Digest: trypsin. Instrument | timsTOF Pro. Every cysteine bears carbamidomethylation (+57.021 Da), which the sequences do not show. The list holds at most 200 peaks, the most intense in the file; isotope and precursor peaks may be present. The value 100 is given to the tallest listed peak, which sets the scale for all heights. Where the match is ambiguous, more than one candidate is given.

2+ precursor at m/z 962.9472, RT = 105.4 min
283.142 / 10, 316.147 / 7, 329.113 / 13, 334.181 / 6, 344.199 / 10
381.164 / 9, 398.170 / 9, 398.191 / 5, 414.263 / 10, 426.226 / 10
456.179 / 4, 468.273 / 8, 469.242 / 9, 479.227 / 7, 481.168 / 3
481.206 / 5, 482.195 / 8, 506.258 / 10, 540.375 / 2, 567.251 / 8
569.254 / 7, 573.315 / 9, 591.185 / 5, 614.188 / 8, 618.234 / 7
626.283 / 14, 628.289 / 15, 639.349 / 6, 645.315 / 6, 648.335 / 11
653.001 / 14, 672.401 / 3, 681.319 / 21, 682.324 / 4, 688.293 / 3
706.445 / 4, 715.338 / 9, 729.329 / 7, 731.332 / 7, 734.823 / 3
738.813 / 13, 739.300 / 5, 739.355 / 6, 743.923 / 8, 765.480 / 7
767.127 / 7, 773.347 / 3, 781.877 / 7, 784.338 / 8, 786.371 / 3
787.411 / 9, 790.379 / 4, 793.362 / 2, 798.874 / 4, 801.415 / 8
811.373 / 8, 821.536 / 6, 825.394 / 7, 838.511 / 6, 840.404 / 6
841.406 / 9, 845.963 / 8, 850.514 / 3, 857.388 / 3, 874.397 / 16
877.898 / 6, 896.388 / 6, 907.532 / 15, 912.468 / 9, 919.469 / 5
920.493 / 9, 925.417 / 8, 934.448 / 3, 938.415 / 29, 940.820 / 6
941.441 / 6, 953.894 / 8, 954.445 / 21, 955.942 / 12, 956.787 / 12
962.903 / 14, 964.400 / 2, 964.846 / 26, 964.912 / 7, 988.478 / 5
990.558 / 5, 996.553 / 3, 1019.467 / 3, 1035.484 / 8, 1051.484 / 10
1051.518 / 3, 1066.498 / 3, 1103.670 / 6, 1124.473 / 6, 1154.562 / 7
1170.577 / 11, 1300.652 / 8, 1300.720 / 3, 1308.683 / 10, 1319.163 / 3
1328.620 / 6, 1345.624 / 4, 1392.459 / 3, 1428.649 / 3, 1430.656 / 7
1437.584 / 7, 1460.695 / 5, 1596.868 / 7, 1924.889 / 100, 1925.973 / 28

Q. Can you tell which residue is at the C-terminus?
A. It is lysine (K).

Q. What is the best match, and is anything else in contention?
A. FYSVEFTIQETVCSSK (prob. 99%)

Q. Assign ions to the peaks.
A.
| m/z | ion |
|---|---|
| 283.142 | a2 |
| 398.170 | b3 |
| 479.227 | b4-H2O |
| 481.206 | y4 |
| 626.283 | b5 |
| 681.319 | y6 |
| 682.324 | y6 isotope |
| 773.347 | b6 |
| 798.874 | y14-H2O(2+) |
| 874.397 | b7 |
| 938.415 | y8 |
| 954.445 | precursor-NH3(2+) |
| 1051.518 | y9 |
| 1345.624 | b11 |
| 1428.649 | y12 |
| 1924.889 | precursor |

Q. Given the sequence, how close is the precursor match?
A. The error is -6.5 ppm, given a calculated m/z of 962.9535.

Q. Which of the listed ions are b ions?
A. b3, b5, b6, b7 and b11.

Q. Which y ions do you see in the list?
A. y4, y6, y8, y9 and y12.

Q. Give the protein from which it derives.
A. Fetuin B (fetub, A0A6P6J0I6, Carassius auratus), residues 195 to 210; number of other genes with the same peptide: 4.